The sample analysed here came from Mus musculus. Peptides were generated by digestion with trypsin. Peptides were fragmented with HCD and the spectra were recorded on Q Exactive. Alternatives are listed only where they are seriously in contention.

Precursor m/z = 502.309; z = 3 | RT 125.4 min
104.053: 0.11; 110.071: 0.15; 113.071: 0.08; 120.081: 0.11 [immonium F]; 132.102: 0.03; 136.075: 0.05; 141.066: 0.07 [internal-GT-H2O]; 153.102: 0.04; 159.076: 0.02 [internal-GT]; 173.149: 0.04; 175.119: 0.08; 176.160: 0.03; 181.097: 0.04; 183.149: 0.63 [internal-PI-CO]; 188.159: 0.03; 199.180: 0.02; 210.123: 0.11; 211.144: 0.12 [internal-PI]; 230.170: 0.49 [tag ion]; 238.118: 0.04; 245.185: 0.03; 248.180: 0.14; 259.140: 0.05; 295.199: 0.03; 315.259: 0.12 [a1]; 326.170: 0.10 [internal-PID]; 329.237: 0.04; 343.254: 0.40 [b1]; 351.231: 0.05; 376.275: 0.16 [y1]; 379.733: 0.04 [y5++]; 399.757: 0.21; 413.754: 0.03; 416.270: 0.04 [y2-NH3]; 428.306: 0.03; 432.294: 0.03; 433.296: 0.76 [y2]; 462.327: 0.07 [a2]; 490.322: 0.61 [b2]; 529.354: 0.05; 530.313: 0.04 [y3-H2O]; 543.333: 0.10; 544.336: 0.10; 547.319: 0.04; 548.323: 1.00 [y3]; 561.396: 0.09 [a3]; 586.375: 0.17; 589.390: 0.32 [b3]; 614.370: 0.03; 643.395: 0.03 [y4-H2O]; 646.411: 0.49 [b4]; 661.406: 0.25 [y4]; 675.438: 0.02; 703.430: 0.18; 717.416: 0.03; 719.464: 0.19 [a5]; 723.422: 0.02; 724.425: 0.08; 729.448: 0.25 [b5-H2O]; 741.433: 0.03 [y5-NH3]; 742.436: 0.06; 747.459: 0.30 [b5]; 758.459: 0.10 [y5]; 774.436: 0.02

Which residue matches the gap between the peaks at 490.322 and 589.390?
Delta = 99.068; match: valine (V) (residue mass 99.068).

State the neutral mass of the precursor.
Subtract 1.00728 from the m/z and multiply the result by 3: 1503.905 Da.

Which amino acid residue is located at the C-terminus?
K, lysine.

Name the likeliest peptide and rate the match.
[TMT6plex]-LFVGTPIDGK[TMT6plex]
Reliability: 99%

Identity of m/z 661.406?
The annotation at m/z 661.406 is y4, which stands for the last 4 residues (IDGK), charge 1+.